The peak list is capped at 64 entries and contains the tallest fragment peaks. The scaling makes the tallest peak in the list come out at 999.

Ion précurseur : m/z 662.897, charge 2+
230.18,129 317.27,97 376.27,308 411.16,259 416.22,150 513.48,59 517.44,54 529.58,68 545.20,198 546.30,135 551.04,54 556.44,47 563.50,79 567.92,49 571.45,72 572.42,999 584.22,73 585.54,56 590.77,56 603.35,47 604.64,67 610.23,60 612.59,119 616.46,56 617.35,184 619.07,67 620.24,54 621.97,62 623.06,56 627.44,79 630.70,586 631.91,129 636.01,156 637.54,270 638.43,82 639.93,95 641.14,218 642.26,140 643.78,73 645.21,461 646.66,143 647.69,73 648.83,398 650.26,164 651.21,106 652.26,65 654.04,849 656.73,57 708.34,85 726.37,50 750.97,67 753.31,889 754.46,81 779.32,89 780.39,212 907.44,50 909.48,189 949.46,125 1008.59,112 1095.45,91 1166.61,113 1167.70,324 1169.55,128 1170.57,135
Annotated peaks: 317.27 b(1); 376.27 y(1); 416.22 b(2); 545.20 b(3); 546.30 y(2); 617.35 y(3); 654.04 parent-H2O^2; 708.34 b(4); 779.32 b(5); 780.39 y(4); 909.48 y(5); 949.46 b(6); 1008.59 y(6)
Candidate: (+229.16)-SVEYAK(+42.01)K(+229.16)
Probability: 99%
Modified residues: a TMT 6/10/11-plex tag on the N-terminus, acetylation on K6 and a TMT 6/10/11-plex tag on K7 | Formula: C55[13C]8H103N11[15N]2O17 | Explained intensity: 26% | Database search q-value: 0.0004 | Protein match: Retinaldehyde dehydrogenase 3 (ALDH1A3, P47895) | Precursor neutral mass: 1323.779 Da | Residues the ladder does not order: none

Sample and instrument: Source organism: Homo sapiens. Protease: trypsin. Acquisition: CID on Orbitrap Fusion. Fragment m/z values are accurate only to about 0.5.